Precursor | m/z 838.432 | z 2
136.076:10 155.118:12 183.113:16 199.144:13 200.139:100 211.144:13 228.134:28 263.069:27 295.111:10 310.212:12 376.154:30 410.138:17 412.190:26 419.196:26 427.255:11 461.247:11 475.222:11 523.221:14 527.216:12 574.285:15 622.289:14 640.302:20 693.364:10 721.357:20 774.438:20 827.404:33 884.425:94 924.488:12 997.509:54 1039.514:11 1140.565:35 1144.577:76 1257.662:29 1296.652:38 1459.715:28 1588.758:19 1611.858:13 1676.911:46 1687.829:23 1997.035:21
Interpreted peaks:
827.404,y6
884.425,y7 +G
997.509,y8 +L
1144.577,y9 +F
1257.662,y10 +I
419.196,b4
183.113,b2-H2O
136.076,imm Y
Peptide: LSAM[+15.9949]IFLGPTYYQR
P(correct): 90%
Modified residues: oxidation on M4; Monoisotopic mass: 1674.8440 Da; Share of listed intensity explained: 33%; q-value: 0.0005; Neutral mass: 1674.849 Da

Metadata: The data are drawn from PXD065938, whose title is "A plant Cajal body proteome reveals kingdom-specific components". Taxon: Nicotiana benthamiana. Sample conditions: material: leaf nuclear fractions and isolated Cajal bodies; extract: fluorescence-activated sorted nuclei and particles, crosslink reversed; method: label-free, Orbitrap Exploris 480, top20 HCD; pooled peak list. The protease used was trypsin. Charge deconvolution was applied to those fragments whose charge was readable.